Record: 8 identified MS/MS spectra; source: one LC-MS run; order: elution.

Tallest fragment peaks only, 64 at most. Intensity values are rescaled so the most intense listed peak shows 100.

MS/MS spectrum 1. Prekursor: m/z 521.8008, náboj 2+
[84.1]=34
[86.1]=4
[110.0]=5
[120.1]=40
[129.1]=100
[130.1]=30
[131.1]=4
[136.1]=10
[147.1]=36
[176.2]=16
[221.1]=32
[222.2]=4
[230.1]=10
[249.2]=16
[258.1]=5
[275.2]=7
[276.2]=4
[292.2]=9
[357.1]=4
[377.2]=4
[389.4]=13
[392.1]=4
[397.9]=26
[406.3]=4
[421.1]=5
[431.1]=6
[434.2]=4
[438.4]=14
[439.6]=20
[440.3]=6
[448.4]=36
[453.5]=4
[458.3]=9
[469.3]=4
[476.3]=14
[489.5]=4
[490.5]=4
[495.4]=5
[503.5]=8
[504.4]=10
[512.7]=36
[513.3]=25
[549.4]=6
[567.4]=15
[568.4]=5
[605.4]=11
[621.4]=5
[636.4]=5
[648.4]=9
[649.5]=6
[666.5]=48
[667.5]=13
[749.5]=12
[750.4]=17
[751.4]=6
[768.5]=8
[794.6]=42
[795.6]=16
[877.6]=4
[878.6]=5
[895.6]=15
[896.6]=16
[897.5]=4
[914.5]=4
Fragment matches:
147.1 → y1 +K
275.2 → y2 +K
438.4 → y3 +Y
567.4 → y4 +E
666.5 → y5 +V
794.6 → y6 +K
397.9 → y6^2
895.6 → y7 +T
448.4 → y7^2
249.2 → b2 +FT
377.2 → b3 +K
476.3 → b4 +V
605.4 → b5 +E
768.5 → b6 +Y
896.6 → b7 +K
129.1 → y1-H2O
549.4 → y4-H2O
648.4 → y5-H2O
877.6 → y7-H2O
458.3 → b4-H2O
750.4 → b6-H2O
221.1 → a2
512.7 → parent-H2O^2
136.1 → imm. Y
568.4 → y4 iso1
667.5 → y5 iso1
795.6 → y6 iso1
897.5 → b7 iso1
Candidate: FTKVEYKK 99%
Monoisotopic mass: 1041.5859 Da | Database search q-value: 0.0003 | Source protein: Ribosomal protein RPL10 (RPL10, A0A125YSQ4) | Location: 176-183

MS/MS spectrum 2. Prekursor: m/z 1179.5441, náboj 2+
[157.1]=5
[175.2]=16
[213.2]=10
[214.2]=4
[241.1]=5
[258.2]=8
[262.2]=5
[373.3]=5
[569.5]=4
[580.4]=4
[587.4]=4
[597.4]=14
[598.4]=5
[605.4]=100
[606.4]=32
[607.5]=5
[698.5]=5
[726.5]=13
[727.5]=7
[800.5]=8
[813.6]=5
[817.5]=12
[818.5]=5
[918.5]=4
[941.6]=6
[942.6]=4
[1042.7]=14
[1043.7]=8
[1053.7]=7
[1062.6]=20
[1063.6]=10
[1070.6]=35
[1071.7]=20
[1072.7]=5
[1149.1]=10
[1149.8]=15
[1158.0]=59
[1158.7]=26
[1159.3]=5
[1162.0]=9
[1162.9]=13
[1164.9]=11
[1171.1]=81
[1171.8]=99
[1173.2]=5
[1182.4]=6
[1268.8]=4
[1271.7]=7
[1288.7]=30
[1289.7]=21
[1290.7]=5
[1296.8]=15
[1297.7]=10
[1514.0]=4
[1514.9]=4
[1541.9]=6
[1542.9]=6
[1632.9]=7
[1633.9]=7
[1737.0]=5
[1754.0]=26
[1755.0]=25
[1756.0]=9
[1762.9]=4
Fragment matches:
175.2 → y1 +R
262.2 → y2 +S
605.4 → y5 +SQQ
817.5 → y7 +PD
918.5 → y8 +T
1062.6 → y10 +GS
1288.7 → y12 +PE
1632.9 → y15 +SQE
258.2 → b2 +RT
597.4 → b5 +PLE
726.5 → b6 +E
813.6 → b7 +S
941.6 → b8 +Q
1070.6 → b9 +E
1296.8 → b11 +PE
1541.9 → b14 +GST
1754.0 → b16 +PD
373.3 → y3-NH3
800.5 → y7-NH3
1271.7 → y12-NH3
241.1 → b2-NH3
580.4 → b5-NH3
1053.7 → b9-NH3
1737.0 → b16-NH3
569.5 → a5
698.5 → a6
1042.7 → a9
1268.8 → a11
598.4 → b5 iso1
606.4 → y5 iso1
727.5 → b6 iso1
818.5 → y7 iso1
942.6 → b8 iso1
1063.6 → y10 iso1
1071.7 → b9 iso1
1289.7 → y12 iso1
1297.7 → b11 iso1
1542.9 → b14 iso1
1633.9 → y15 iso1
1755.0 → b16 iso1
Candidate: RTPLEESQEPEGSTPDSQQSR 99%
Monoisotopic mass: 2357.0731 Da | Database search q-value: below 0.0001 | Source protein: Micronemal protein 6 (MIC6, Q9XYH7) | Location: 244-264

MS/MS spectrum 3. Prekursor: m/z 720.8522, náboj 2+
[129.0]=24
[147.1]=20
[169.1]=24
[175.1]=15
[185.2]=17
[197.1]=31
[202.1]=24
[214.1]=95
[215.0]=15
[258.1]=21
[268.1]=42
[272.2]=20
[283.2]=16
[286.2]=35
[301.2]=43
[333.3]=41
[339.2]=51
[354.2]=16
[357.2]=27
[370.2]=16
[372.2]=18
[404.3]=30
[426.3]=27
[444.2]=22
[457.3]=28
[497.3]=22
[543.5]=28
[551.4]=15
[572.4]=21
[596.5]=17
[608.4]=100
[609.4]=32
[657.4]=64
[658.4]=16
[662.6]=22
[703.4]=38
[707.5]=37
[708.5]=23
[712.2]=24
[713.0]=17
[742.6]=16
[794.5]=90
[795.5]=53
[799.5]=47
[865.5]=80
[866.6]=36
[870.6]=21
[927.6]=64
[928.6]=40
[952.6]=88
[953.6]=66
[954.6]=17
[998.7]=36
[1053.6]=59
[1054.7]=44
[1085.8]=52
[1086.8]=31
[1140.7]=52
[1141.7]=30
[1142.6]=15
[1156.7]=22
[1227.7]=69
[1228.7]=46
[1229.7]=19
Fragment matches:
147.1 → y1 +K
333.3 → y3 +GE
404.3 → y4 +A
551.4 → y5 +F
608.4 → y6 +G
707.5 → y7 +V
794.5 → y8 +S
865.5 → y9 +A
952.6 → y10 +S
1053.6 → y11 +T
1140.7 → y12 +S
1227.7 → y13 +S
214.1 → b2 +VN
301.2 → b3 +S
662.6 → y14-H2O^2
283.2 → b3-H2O
370.2 → b4-H2O
712.2 → parent-H2O^2
609.4 → y6 iso1
795.5 → y8 iso1
866.6 → y9 iso1
953.6 → y10 iso1
1054.7 → y11 iso1
1141.7 → y12 iso1
1228.7 → y13 iso1
Candidate: VNSSTSASVGFAGEK 99%
Monoisotopic mass: 1439.6892 Da | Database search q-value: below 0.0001 | Source protein: Transmembrane protein (TGME49_287270, A0A125YH90) | Location: 513-527

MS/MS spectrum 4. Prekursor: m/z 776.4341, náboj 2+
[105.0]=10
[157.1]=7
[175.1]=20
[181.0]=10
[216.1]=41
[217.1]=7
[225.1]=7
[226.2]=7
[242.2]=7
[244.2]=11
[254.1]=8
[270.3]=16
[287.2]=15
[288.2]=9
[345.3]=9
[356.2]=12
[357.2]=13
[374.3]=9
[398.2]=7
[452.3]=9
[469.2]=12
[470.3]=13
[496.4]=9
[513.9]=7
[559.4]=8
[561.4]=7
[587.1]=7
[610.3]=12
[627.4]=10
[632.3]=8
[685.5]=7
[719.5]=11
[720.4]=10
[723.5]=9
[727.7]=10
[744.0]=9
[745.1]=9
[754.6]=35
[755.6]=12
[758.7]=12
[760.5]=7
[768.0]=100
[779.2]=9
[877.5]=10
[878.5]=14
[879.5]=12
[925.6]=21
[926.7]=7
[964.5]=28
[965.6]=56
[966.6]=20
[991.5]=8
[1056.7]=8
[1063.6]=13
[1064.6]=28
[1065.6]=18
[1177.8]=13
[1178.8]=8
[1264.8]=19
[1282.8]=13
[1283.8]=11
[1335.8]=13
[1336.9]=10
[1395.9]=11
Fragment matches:
175.1 → y1 +R
345.3 → y3 +AV
627.4 → y6 +PGQ
1056.7 → y10
1282.8 → y12 +PE
1395.9 → y13 +L
270.3 → b2 +RL
496.4 → b4 +PE
925.6 → b8
157.1 → y1-H2O
610.3 → y6-NH3
1264.8 → y12-H2O
242.2 → a2
926.7 → b8 iso1
1283.8 → y12 iso1
Candidate: RLPETTQVPGQAVR 90%
Monoisotopic mass: 1550.8529 Da | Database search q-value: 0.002 | Source protein: Helicase associated domain (Ha2) protein (TGME49_318440, A0A125YMN8) | Location: 167-180

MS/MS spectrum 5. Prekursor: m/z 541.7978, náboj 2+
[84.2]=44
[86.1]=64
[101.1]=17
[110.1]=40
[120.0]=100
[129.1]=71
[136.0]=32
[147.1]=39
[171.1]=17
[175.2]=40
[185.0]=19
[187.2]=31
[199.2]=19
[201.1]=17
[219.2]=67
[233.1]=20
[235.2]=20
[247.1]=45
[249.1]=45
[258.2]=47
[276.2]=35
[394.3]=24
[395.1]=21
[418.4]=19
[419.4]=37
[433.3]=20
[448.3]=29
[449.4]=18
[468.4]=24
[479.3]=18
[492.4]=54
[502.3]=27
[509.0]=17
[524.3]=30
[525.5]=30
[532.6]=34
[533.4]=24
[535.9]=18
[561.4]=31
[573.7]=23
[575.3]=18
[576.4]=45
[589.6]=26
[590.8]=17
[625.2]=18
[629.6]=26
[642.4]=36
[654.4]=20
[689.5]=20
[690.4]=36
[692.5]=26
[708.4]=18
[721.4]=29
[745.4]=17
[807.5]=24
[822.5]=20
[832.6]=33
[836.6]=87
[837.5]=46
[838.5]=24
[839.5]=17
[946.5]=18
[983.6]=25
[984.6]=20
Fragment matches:
147.1 → y1 +K
276.2 → y2 +E
448.3 → y4 +GD
576.4 → y5 +K
689.5 → y6 +L
836.6 → y7 +F
983.6 → y8 +F
492.4 → y8^2
247.1 → b2 +VF
394.3 → b3 +F
692.5 → b6 +LKG
807.5 → b7 +D
129.1 → y1-H2O
219.2 → a2
532.6 → parent-H2O^2
86.1 → imm. L/I
120.0 → imm. F
837.5 → y7 iso1
984.6 → y8 iso1
Candidate: VFFLKGDEK 99%
Monoisotopic mass: 1081.5808 Da | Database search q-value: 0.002 | Source protein: Glucose-6-phosphate 1-dehydrogenase (TGME49_278830, A0A125YW58) | Location: 315-323

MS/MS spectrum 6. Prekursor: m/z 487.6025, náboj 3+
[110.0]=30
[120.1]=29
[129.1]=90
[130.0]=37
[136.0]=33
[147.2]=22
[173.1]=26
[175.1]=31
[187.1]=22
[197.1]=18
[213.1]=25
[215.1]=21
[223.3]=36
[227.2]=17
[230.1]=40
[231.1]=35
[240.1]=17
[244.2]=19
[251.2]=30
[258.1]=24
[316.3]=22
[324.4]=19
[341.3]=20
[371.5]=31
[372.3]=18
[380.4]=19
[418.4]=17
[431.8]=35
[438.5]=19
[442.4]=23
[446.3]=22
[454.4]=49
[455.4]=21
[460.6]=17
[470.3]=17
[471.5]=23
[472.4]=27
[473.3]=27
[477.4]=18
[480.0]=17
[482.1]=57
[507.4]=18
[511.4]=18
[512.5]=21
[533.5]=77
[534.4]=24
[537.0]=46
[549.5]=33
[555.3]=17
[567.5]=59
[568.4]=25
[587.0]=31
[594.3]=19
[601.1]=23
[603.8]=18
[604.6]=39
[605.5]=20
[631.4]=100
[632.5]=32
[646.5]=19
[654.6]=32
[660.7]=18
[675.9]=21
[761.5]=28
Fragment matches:
175.1 → y1 +R
631.4 → y5
316.3 → y5^2
380.4 → y6^2 +K
537.0 → y9^2 +TPD
258.1 → b2-H2O
472.4 → b4-H2O
120.1 → imm. F
632.5 → y5 iso1
Candidate: QFLTPDKPVM(ox)LR 98%
Monoisotopic mass: 1459.7857 Da | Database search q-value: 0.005 | Source protein: Cytochrome p450 superfamily protein (TGME49_315770, S8EQL7) | Location: 537-548

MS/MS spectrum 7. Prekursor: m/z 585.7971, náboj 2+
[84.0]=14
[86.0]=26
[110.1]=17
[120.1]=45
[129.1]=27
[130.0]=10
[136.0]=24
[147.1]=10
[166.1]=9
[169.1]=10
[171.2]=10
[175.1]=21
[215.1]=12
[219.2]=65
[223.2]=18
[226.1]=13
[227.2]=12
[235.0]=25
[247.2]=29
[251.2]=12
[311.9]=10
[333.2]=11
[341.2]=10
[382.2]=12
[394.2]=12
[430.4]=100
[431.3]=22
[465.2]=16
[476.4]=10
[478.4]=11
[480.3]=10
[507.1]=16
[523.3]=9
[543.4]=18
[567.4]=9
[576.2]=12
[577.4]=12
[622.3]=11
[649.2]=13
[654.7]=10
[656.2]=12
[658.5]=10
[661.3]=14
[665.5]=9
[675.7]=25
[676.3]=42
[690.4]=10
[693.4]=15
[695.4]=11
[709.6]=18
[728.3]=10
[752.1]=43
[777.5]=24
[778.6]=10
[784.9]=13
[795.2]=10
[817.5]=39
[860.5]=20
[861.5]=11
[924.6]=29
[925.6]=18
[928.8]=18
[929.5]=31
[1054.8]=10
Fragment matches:
147.1 → y1 +K
333.2 → y3 +AD
430.4 → y4 +P
543.4 → y5 +I
690.4 → y6 +F
777.5 → y7 +S
924.6 → y8 +M(ox)
247.2 → b2 +FV
394.2 → b3 +M(ox)
219.2 → a2
431.3 → y4 iso1
778.6 → y7 iso1
925.6 → y8 iso1
Candidate: FVM(ox)SFIPADK 99%
Monoisotopic mass: 1169.5791 Da | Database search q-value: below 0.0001 | Source protein: isocitrate dehydrogenase (NADP(+)) (TGME49_266760, A0A125YV86) | Location: 330-339

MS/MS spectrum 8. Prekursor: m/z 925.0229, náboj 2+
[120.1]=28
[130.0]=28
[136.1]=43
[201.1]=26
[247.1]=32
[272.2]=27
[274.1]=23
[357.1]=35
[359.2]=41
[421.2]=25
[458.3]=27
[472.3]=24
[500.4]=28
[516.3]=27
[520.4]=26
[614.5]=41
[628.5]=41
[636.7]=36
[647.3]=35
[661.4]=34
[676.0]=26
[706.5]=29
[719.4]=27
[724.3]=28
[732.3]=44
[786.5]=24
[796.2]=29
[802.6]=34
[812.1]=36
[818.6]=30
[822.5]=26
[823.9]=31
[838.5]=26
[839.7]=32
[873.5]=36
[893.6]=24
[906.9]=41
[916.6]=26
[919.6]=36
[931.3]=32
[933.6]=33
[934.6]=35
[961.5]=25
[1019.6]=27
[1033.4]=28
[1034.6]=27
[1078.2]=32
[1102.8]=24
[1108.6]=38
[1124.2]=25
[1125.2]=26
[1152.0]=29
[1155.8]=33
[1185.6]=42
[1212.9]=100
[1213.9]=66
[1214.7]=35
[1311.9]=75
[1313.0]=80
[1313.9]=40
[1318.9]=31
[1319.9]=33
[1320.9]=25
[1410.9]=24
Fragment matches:
272.2 → y2 +PR
359.2 → y3 +S
472.3 → y4 +I
1155.8 → y11
1212.9 → y12 +G
1311.9 → y13 +V
1410.9 → y14 +V
838.5 → b9
247.1 → b2-H2O
421.2 → b4-H2O
520.4 → b5-H2O
1213.9 → y12 iso1
Candidate: YTSSVVGGSSLLLLISPR 99%
Monoisotopic mass: 1848.0357 Da | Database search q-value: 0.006 | Source protein: ABC transporter transmembrane region domain-containing protein (TGME49_209190, A0A125YYJ9) | Location: 214-231

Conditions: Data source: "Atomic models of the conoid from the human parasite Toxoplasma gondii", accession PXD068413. Species sampled: Toxoplasma gondii. Digestion was done with trypsin. These spectra were measured on Orbitrap Eclipse. MS2 resolution: low (0.5 m/z tolerance).